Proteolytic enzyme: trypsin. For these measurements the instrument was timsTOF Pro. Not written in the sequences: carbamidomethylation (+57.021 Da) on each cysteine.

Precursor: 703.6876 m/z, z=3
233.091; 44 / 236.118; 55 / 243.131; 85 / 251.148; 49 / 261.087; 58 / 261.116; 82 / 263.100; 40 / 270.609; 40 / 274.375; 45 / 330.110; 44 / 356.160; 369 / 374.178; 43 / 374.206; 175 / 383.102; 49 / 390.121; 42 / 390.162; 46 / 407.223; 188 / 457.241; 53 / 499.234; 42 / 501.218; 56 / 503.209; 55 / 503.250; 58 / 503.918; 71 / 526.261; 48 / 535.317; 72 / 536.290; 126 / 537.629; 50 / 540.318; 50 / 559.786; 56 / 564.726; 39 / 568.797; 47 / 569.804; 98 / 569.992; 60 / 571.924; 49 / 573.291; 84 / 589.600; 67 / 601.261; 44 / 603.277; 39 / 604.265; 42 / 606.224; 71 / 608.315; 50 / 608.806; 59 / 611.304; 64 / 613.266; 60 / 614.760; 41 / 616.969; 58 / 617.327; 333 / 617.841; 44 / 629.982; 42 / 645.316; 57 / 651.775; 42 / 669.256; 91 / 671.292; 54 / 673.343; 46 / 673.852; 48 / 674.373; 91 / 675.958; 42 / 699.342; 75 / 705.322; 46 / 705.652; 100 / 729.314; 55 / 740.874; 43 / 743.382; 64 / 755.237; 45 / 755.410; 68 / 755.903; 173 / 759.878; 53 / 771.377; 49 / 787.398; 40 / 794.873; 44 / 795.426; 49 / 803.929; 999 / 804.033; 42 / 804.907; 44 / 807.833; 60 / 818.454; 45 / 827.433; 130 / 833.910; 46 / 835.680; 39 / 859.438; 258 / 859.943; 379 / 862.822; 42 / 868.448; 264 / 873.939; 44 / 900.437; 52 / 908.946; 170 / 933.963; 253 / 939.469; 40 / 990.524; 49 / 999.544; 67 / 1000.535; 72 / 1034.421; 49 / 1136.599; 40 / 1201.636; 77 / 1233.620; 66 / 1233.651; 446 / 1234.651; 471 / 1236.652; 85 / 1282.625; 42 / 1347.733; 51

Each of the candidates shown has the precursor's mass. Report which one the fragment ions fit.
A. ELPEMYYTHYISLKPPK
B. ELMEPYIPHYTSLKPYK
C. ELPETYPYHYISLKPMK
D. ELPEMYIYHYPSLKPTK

ELMEPYIPHYTSLKPYK, choice B. b and y ions matched in the spectrum: 4 for A, 14 for B, 3 for C and 6 for D.

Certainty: almost certain
What each peak is: {"233.091": "internal-ME-CO", "243.131": "b2", "261.087": "internal-ME", "356.160": "b3-H2O", "374.178": "b3", "374.206": "internal-PYI", "390.162": "internal-EPY", "407.223": "y3", "503.209": "b4", "535.317": "y4", "568.797": "y9²⁺", "608.315": "y10-H2O²⁺", "608.806": "y10-NH3²⁺", "617.327": "y10²⁺", "699.342": "internal-PHYTSL", "755.410": "y12²⁺", "771.377": "internal-PYIPHY", "795.426": "y13-NH3²⁺", "803.929": "y13²⁺", "818.454": "y7-H2O", "859.438": "y14-H2O²⁺", "859.943": "y14-NH3²⁺", "868.448": "y14²⁺", "900.437": "b15²⁺", "933.963": "y15²⁺", "990.524": "y16²⁺", "999.544": "y8", "1136.599": "y9", "1233.651": "y10", "1234.651": "y10 isotope"}